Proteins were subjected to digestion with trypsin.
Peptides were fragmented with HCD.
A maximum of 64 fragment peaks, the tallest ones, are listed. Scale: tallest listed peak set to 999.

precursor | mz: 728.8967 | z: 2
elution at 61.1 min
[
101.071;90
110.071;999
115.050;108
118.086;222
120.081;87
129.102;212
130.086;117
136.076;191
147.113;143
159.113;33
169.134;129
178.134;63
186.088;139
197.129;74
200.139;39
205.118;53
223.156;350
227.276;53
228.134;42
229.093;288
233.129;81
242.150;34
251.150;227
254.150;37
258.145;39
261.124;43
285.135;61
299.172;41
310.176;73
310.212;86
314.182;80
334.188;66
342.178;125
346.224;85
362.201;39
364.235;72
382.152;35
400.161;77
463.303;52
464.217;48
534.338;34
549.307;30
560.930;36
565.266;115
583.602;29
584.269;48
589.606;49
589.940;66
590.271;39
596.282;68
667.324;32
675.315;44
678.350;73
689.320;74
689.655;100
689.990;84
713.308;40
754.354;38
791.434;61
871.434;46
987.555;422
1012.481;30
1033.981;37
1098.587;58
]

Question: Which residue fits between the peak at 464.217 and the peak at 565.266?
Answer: Gap of 101.049 observed, consistent with residue mass 101.048 for threonine (T).

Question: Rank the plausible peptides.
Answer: (carb)-ANLQPVLITGMEK
Assignment confidence: 85%
Runners-up: none of these 15%

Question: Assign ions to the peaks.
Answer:
- 147.113: y1
- 464.217: y4
- 565.266: y5
- 678.350: y6
- 791.434: y7
- 987.555: y9
- 115.050: b1
- 229.093: b2
- 342.178: b3
- 129.102: y1-H2O
- 130.086: y1-NH3
- 258.145: y2-H2O
- 1098.587: y10-NH3
- 549.307: y10-H2O++
- 314.182: a3
- 310.212: internal PVL
- 101.071: imm Q

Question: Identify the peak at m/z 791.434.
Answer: m/z 791.434 represents y7, namely the last 7 residues (LITGMEK), charge 1+.

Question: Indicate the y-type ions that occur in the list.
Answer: y1, y4, y5, y6, y7 and y9.